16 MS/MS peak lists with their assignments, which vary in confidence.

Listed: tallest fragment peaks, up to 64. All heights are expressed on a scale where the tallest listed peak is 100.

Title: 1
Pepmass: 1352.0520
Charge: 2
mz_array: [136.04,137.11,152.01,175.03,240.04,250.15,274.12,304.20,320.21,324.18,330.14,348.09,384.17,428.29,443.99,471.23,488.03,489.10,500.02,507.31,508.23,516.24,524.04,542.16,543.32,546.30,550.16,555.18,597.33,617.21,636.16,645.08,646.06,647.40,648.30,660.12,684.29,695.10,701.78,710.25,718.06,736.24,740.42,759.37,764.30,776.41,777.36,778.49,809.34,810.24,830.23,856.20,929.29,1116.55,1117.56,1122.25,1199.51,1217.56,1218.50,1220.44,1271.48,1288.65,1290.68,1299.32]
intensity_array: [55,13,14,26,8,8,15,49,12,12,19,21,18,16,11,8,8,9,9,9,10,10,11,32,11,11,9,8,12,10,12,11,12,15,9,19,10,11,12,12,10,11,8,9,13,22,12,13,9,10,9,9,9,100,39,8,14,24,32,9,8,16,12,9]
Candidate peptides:
1) SADAGSQKDS(ph)DDSAATPQDETIEER, 80%
2) SADAGSQKDSDDS(ph)AATPQDETIEER, 15%
Peak identities for the leading candidate: 175.03 (y1), 274.12 (b3), 304.20 (y2), 384.17 (b5-18), 471.23 (b6-18), 489.10 (b6), 546.30 (y4), 617.21 (b7), 647.40 (y5), 759.37 (y6-17), 776.41 (y6), 777.36 (y6 13C), 1116.55 (y9), 1117.56 (y9 13C), 1217.56 (y10), 1288.65 (y11)

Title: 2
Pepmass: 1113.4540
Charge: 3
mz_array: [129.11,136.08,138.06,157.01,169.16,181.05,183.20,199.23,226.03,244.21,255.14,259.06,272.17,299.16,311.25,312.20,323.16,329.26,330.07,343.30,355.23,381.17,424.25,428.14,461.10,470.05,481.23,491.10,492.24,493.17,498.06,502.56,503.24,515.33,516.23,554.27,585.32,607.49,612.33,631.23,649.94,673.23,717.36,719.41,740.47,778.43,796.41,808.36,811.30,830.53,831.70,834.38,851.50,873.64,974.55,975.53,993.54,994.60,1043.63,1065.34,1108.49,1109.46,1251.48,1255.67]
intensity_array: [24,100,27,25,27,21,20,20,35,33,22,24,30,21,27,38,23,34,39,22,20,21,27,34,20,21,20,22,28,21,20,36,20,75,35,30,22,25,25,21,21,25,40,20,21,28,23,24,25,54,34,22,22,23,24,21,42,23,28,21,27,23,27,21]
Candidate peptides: no peptide assigned

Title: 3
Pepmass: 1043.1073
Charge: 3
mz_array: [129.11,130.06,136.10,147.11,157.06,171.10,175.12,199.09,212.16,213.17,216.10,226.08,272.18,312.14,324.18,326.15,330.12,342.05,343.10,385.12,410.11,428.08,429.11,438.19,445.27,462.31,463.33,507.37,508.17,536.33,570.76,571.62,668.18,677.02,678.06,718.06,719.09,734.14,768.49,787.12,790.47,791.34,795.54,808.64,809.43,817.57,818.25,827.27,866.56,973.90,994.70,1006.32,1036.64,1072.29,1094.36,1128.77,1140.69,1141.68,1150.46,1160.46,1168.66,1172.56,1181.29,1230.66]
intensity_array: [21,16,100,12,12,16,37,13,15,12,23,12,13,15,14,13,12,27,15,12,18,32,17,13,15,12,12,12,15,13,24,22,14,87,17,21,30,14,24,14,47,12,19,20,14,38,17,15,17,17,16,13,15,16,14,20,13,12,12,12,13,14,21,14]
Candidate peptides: unidentified

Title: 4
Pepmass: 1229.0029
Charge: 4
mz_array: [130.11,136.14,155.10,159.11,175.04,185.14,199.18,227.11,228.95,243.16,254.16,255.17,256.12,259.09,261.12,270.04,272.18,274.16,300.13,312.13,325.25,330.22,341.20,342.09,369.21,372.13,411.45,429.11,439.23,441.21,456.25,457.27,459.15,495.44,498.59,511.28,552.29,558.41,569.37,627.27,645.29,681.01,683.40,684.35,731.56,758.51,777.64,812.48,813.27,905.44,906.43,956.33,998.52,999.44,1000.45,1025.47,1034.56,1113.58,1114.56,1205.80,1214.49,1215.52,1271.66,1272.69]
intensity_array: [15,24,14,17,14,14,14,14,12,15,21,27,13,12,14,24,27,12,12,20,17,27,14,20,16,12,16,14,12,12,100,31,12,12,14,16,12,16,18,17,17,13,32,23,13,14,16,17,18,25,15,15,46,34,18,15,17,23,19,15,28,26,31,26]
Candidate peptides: no peptide assigned

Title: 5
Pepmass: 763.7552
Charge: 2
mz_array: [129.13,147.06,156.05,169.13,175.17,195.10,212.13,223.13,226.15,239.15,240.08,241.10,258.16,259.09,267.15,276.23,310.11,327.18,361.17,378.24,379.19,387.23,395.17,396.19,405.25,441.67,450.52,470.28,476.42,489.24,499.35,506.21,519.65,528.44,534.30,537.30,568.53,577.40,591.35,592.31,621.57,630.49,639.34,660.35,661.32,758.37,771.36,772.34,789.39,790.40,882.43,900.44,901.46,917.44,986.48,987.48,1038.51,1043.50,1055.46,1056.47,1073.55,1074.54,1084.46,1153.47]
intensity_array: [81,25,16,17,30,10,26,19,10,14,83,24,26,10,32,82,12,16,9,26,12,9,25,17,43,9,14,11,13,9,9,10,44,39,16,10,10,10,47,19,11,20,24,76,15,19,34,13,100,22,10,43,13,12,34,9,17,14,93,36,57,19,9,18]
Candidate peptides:
1) EQS(ph)SQES(ph)GEETR, 55%
2) EQSS(ph)QES(ph)GEETR, 40%
Peak identities for the leading candidate: 175.17 (y1), 240.08 (b2-18), 258.16 (b2), 276.23 (y2), 327.18 (b3-98), 387.23 (y3-18), 395.17 (y7-98^2+), 405.25 (y3), 534.30 (y4), 591.35 (y5), 592.31 (y5 13C), 660.35 (y6-98), 661.32 (y6-98 13C), 758.37 (y6), 789.39 (y7-98), 790.40 (y7-98 13C), 917.44 (y8-98), 1084.46 (y9-18), 1153.47 (b10-98)

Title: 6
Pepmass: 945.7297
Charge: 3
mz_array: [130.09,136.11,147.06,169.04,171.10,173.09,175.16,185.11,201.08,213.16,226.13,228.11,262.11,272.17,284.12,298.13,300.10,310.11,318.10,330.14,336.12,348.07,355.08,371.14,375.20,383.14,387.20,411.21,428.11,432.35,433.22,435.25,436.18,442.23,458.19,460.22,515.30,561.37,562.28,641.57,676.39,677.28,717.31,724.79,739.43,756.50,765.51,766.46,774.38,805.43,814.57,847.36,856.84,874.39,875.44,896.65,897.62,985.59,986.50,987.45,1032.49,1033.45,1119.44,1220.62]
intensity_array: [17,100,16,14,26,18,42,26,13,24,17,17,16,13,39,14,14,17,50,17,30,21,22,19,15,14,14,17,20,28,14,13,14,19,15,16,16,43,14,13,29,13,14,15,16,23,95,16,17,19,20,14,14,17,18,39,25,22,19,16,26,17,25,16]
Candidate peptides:
1) STFVQSPADACTPPDTSSAS(ph)EDEGSLR, 80%
2) STFVQSPADACTPPDTSS(ph)ASEDEGSLR, 10%
Peak identities for the leading candidate: 171.10 (b2-18), 175.16 (y1), 318.10 (b3-18), 336.12 (b3), 375.20 (y3), 432.35 (y4), 435.25 (b4), 561.37 (y5), 562.28 (y5 13C), 676.39 (y6), 677.28 (y6 13C), 717.31 (y13^2+), 765.51 (y15-98^2+ or y14^2+), 805.43 (y7), 814.57 (y15^2+), 874.39 (y8-98), 896.65 (b18^2+), 1032.49 (y10-98), 1033.45 (y10-98 13C), 1220.62 (y12-98)

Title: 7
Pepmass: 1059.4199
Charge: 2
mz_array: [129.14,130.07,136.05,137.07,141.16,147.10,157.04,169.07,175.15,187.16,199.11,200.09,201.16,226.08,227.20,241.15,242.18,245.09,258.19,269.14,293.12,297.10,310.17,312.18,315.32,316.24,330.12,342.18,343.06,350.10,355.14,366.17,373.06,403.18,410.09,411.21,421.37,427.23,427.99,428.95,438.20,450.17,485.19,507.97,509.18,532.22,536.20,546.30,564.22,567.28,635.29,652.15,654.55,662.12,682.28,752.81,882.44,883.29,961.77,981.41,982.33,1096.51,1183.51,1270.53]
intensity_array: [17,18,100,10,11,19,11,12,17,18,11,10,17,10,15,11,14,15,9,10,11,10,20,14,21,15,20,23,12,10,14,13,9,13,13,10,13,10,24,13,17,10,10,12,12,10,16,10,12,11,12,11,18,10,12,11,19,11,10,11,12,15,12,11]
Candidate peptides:
1) TGS(ph)NIS(ph)GASSDVSLDEQYK, 45%
2) T(ph)GSNIS(ph)GASSDVSLDEQYK, 30%
3) TGSNIS(ph)GAS(ph)SDVSLDEQYK, 10%
Peak identities for the leading candidate: 129.14 (y1-18), 130.07 (y1-17), 136.05 (immonium Y), 141.16 (b2-18), 147.10 (y1), 293.12 (y2-17), 310.17 (y2), 342.18 (b4-98), 438.20 (y3), 536.20 (b5-17), 567.28 (y4), 682.28 (y5), 882.44 (y7), 883.29 (y7 13C), 981.41 (y8), 1096.51 (y9), 1183.51 (y10), 1270.53 (y11)

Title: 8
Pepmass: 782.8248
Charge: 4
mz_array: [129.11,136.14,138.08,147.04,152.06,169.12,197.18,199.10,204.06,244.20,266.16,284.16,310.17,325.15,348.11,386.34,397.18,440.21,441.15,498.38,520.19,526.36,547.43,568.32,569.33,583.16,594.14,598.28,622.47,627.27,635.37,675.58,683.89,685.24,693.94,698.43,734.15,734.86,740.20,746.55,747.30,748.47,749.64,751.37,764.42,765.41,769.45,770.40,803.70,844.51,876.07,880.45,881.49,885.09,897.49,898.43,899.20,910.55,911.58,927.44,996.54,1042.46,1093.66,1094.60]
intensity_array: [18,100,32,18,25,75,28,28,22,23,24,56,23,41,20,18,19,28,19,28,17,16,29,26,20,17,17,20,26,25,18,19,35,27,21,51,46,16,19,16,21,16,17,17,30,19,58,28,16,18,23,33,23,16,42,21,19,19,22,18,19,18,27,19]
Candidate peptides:
1) TPEEHGLYDGS(ph)TDEES(ph)GAPVQAAETLHK, 60%
2) TPEEHGLYDGST(ph)DEES(ph)GAPVQAAETLHK, 30%
3) TPEEHGLYDGS(ph)T(ph)DEESGAPVQAAETLHK, 10%
Peak identities for the leading candidate: 129.11 (y1-18), 136.14 (immonium Y), 147.04 (y1), 199.10 (b2), 266.16 (y2-18), 284.16 (y2), 310.17 (b3-18), 397.18 (y3), 498.38 (y4), 547.43 (y10^2+), 627.27 (y5), 635.37 (b12-98^2+), 698.43 (y6), 764.42 (b7), 765.41 (b7 13C), 769.45 (y7), 770.40 (y7 13C), 880.45 (y8-17), 897.49 (y8), 898.43 (y8 13C), 927.44 (b8), 996.54 (y9), 1042.46 (b9), 1093.66 (y10), 1094.60 (y10 13C)

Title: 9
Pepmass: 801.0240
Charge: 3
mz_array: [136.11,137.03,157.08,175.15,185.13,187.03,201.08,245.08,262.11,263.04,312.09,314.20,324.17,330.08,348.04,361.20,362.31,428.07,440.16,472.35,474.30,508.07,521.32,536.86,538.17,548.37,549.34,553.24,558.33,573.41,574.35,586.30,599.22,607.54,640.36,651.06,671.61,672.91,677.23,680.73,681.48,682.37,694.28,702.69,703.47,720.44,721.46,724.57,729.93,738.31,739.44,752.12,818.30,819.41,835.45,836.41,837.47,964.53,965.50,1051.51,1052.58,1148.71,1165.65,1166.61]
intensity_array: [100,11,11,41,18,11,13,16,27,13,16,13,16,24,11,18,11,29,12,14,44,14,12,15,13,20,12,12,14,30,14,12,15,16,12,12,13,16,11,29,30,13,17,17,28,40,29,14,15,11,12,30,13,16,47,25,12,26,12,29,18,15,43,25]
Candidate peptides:
1) ISVS(ph)S(ph)DSVSTLNSEDFVLVSR, 45%
2) IS(ph)VSS(ph)DSVSTLNSEDFVLVSR, 10%
3) ISVS(ph)SDS(ph)VSTLNSEDFVLVSR, 10%
4) IS(ph)VS(ph)SDSVSTLNSEDFVLVSR, 10%
Peak identities for the leading candidate: 157.08 (y1-18), 175.15 (y1), 201.08 (b2), 245.08 (y2-17), 262.11 (y2), 361.20 (y3), 474.30 (y4), 553.24 (b10-18^2+), 573.41 (y5), 574.35 (y5 13C), 720.44 (y6), 738.31 (b7-98), 835.45 (y7), 836.41 (y7 13C), 964.53 (y8), 965.50 (y8 13C), 1051.51 (y9), 1052.58 (y9 13C), 1165.65 (y10), 1166.61 (y10 13C)

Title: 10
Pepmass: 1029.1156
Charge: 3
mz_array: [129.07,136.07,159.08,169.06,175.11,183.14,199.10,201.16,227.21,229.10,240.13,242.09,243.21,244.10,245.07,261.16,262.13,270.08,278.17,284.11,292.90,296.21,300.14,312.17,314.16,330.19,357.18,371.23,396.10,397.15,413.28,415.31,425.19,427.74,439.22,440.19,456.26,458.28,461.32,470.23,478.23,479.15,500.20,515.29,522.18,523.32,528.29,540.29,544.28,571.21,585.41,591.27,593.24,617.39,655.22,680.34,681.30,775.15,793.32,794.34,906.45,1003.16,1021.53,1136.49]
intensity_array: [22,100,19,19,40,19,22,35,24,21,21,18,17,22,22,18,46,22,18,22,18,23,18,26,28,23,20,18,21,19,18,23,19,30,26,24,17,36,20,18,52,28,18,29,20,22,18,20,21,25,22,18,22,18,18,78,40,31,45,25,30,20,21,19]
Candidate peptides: none found

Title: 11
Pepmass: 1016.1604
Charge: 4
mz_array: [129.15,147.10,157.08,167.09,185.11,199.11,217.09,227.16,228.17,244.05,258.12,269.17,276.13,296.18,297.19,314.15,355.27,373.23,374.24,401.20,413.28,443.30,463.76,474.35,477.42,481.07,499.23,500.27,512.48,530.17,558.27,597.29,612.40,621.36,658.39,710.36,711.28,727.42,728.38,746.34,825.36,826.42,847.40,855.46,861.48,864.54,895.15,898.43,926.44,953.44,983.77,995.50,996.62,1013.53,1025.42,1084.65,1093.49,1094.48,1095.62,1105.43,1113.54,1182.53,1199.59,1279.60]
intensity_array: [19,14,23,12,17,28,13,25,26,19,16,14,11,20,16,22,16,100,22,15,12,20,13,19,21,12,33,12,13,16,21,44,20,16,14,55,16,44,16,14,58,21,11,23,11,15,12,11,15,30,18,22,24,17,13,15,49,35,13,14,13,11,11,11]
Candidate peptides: unassigned

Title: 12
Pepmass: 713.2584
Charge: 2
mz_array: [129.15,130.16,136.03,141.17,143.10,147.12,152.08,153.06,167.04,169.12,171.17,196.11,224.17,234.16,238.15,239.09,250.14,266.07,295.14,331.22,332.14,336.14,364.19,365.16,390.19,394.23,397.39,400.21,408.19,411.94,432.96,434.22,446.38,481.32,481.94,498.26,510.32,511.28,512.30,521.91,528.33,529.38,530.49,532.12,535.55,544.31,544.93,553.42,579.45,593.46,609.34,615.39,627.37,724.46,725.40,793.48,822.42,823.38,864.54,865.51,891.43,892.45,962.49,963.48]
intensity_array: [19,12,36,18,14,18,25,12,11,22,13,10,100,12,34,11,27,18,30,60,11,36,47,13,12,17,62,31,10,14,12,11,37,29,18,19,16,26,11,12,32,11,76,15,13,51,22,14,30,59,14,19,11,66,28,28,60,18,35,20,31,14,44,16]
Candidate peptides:
1) ST(ph)PAS(ph)PVQS(ph)PSK, 75%
2) S(ph)TPAS(ph)PVQS(ph)PSK, 20%
Peak identities for the leading candidate: 129.15 (y1-18), 147.12 (y1), 171.17 (b2-98), 234.16 (y2), 331.22 (y3), 400.21 (y4-98), 411.94 (y7^2+), 446.38 (y8-98^2+), 481.94 (y9-98^2+), 498.26 (y4), 528.33 (y5-98), 529.38 (y5-98 13C), 579.45 (y10^2+), 609.34 (y5-17), 627.37 (y6-98), 724.46 (y7-98), 822.42 (y7), 823.38 (y7 13C), 891.43 (y8-98), 892.45 (y8-98 13C), 962.49 (y9-98), 963.48 (y9-98 13C)

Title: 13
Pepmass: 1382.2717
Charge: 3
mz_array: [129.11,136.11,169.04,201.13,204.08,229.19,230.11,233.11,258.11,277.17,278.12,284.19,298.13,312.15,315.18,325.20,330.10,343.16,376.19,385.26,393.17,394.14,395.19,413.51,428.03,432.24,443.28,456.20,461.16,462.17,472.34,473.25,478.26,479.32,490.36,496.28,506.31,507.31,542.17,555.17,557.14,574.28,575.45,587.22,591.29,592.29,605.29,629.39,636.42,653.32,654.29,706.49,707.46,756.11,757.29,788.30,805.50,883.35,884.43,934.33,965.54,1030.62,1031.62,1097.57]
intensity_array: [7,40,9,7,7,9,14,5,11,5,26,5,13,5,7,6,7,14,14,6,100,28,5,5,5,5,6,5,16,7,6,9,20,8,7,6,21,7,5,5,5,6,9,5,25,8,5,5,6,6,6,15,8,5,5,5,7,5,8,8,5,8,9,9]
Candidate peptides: not identified

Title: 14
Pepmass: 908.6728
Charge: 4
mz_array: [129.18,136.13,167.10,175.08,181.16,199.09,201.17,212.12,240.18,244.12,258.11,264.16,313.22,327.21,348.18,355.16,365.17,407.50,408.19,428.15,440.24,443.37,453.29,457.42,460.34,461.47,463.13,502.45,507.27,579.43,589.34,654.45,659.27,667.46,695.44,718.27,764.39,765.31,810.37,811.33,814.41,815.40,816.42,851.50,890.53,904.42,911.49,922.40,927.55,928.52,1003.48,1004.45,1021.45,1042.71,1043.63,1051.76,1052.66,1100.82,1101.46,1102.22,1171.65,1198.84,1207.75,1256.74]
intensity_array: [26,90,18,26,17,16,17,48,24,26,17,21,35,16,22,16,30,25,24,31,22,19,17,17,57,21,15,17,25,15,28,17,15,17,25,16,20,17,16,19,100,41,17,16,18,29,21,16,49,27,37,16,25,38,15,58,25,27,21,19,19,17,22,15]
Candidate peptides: unidentified

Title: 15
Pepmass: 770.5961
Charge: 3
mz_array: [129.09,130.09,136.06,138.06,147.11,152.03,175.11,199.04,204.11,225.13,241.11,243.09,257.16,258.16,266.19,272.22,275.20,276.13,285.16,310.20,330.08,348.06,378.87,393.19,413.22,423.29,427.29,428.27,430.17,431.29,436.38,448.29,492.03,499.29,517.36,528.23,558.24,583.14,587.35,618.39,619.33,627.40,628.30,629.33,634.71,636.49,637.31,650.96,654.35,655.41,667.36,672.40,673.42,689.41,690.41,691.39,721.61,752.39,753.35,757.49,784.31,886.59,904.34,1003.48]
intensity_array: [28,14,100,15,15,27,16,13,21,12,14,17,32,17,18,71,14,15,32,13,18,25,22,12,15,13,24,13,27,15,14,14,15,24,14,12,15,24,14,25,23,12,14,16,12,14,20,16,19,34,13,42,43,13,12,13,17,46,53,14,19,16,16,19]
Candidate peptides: not identified

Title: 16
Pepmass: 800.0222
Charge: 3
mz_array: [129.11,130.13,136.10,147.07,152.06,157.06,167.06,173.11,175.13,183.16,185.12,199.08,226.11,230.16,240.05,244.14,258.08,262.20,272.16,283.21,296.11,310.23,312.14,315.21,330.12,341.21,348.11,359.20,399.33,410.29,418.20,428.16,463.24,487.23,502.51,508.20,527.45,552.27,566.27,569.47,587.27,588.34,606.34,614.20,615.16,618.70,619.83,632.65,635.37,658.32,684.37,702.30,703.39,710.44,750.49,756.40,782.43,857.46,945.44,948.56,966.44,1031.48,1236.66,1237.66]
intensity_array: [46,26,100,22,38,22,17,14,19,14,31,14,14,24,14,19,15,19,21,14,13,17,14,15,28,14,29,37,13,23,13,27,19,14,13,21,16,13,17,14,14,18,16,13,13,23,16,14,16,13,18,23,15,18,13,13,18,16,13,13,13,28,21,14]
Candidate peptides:
1) KEST(ph)PSTAS(ph)LPSYDSVTKPDK, 25%
2) KEST(ph)PST(ph)ASLPSYDSVTKPDK, 20%
3) KEST(ph)PS(ph)TASLPSYDSVTKPDK, 15%
4) KES(ph)T(ph)PSTASLPSYDSVTKPDK, 10%
Peak identities for the leading candidate: 129.11 (y1-18), 136.10 (immonium Y), 147.07 (y1), 173.11 (b3^2+), 230.16 (a2), 244.14 (y2-18 or y4^2+), 258.08 (b2), 262.20 (y2), 312.14 (b5^2+), 341.21 (y3-18), 359.20 (y3), 428.16 (b4-98), 487.23 (y4), 508.20 (b4-18), 588.34 (y5), 606.34 (b5-17), 618.70 (y11^2+), 710.44 (b6), 756.40 (y7-18), 1236.66 (y11), 1237.66 (y11 13C)

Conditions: The sample under study is from Mus musculus. The experiment used Orbitrap Fusion Lumos as its mass spectrometer. Fragment masses are of low resolution, good to about 0.5 m/z.